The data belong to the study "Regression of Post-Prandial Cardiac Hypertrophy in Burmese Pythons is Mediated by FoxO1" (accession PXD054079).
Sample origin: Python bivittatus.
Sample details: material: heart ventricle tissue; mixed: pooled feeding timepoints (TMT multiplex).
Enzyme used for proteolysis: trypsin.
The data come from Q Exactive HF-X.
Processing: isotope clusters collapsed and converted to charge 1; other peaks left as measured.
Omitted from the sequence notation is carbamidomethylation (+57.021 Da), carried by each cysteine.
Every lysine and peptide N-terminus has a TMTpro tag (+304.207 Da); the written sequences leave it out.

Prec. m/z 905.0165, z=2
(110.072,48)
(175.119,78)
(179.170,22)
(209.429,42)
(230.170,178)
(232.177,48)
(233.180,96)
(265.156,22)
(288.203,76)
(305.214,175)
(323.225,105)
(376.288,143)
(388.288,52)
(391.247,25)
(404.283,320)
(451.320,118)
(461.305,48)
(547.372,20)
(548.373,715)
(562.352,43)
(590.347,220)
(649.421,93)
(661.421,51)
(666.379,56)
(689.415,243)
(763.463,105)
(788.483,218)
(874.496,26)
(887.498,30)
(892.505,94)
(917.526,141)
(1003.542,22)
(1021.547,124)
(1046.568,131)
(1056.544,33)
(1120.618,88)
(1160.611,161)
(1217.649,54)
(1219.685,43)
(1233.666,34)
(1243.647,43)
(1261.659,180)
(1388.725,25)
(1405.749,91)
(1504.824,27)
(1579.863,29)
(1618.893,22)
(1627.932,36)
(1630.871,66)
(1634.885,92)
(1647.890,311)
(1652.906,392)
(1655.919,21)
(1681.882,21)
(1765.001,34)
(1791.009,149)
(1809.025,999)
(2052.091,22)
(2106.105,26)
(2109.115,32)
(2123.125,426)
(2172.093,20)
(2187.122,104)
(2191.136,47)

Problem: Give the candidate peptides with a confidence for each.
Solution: VGEVVEENTPK
Match probability: 99%

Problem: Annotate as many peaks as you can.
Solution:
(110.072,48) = unknown
(175.119,78) = unknown
(179.170,22) = unknown
(209.429,42) = unknown
(230.170,178) = unknown
(232.177,48) = unknown
(233.180,96) = unknown
(265.156,22) = unknown
(288.203,76) = unknown
(305.214,175) = whole tag
(323.225,105) = unknown
(376.288,143) = a1
(388.288,52) = unknown
(391.247,25) = unknown
(404.283,320) = b1
(451.320,118) = y1
(461.305,48) = b2
(547.372,20) = unknown
(548.373,715) = y2
(562.352,43) = a3
(590.347,220) = b3
(649.421,93) = y3
(661.421,51) = a4
(666.379,56) = unknown
(689.415,243) = b4
(763.463,105) = y4
(788.483,218) = b5
(874.496,26) = y5-H2O
(887.498,30) = unknown
(892.505,94) = y5
(917.526,141) = b6
(1003.542,22) = y6-H2O
(1021.547,124) = y6
(1046.568,131) = b7
(1056.544,33) = unknown
(1120.618,88) = y7
(1160.611,161) = b8
(1217.649,54) = unknown
(1219.685,43) = y8
(1233.666,34) = a9
(1243.647,43) = b9-H2O
(1261.659,180) = b9
(1388.725,25) = y10-NH3
(1405.749,91) = y10
(1504.824,27) = unknown
(1579.863,29) = unknown
(1618.893,22) = unknown
(1627.932,36) = unknown
(1630.871,66) = unknown
(1634.885,92) = unknown
(1647.890,311) = unknown
(1652.906,392) = unknown
(1655.919,21) = unknown
(1681.882,21) = unknown
(1765.001,34) = unknown
(1791.009,149) = unknown
(1809.025,999) = prec
(2052.091,22) = unknown
(2106.105,26) = unknown
(2109.115,32) = unknown
(2123.125,426) = unknown
(2172.093,20) = unknown
(2187.122,104) = unknown
(2191.136,47) = unknown

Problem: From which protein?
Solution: Tight junction protein ZO-2 isoform X1 (TJP2, A0A9F5IYR8), residues 970 to 980.